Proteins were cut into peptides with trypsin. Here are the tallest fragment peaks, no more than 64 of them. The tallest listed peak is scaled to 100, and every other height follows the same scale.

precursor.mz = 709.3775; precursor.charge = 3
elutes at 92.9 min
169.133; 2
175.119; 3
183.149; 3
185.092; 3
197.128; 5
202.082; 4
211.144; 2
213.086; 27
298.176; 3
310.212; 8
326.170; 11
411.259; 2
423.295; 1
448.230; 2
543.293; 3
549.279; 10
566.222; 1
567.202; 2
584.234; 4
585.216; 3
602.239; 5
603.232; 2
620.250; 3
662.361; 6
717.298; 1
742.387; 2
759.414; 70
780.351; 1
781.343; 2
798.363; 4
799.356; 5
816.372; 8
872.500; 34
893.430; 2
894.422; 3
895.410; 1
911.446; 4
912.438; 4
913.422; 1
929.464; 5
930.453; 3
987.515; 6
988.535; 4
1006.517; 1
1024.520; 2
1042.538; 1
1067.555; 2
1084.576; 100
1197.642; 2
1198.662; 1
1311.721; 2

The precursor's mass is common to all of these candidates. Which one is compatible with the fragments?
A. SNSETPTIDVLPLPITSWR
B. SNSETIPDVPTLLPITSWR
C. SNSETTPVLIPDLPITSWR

C, that is, SNSETTPVLIPDLPITSWR. Matched b and y fragment ions: 8 for A, 7 for B and 14 for C.

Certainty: 0.99
Identified fragments: 175.119 -> y1; 448.230 -> y3; 549.279 -> y4; 662.361 -> y5; 759.414 -> y6; 872.500 -> y7; 987.515 -> y8; 1084.576 -> y9; 202.082 -> b2; 620.250 -> b6; 717.298 -> b7; 816.372 -> b8; 929.464 -> b9; 1042.538 -> b10; 742.387 -> y6-17; 1067.555 -> y9-17; 602.239 -> b6-18; 603.232 -> b6-17; 798.363 -> b8-18; 799.356 -> b8-17; 911.446 -> b9-18; 912.438 -> b9-17; 1024.520 -> b10-18; 169.133 -> internal-PV-28; 183.149 -> internal-IP-28; 185.092 -> internal-PD-28; 197.128 -> internal-PV; 211.144 -> internal-IP; 213.086 -> internal-PD; 298.176 -> internal-TPV; 310.212 -> internal-PVL; 326.170 -> internal-IPD; 411.259 -> internal-TPVL; 423.295 -> internal-PVLI